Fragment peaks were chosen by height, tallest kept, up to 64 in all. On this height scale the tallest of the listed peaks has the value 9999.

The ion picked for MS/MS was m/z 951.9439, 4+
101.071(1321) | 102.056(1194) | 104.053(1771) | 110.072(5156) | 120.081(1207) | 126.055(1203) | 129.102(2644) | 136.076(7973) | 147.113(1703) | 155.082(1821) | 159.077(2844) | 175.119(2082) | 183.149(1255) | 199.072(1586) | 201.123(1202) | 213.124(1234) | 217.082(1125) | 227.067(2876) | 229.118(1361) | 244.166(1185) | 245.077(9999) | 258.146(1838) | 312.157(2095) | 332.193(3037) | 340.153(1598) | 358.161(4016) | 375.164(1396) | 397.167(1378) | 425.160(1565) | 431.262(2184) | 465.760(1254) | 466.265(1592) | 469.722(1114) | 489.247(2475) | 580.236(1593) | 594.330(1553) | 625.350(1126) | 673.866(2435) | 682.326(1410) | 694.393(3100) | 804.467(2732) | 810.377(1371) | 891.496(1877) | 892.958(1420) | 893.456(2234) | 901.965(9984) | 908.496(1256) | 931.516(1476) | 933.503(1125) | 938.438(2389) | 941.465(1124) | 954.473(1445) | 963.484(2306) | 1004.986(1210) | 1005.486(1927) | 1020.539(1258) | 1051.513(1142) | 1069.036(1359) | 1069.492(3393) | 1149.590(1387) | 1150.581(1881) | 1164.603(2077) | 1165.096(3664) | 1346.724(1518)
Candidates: unidentified
Neutral mass: 3803.746 Da

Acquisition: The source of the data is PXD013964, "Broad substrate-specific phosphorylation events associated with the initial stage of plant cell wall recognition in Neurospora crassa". Organism of origin: Neurospora crassa. The sample: strain: FGSC 2489; genotype: wild type; medium: Vogel's salts, pre-grown on 2% sucrose; treatment: cellobiose; dose: 0.5%; time: 2 minute; extract: IMAC phosphopeptide enrichment. Instrument used: Q Exactive.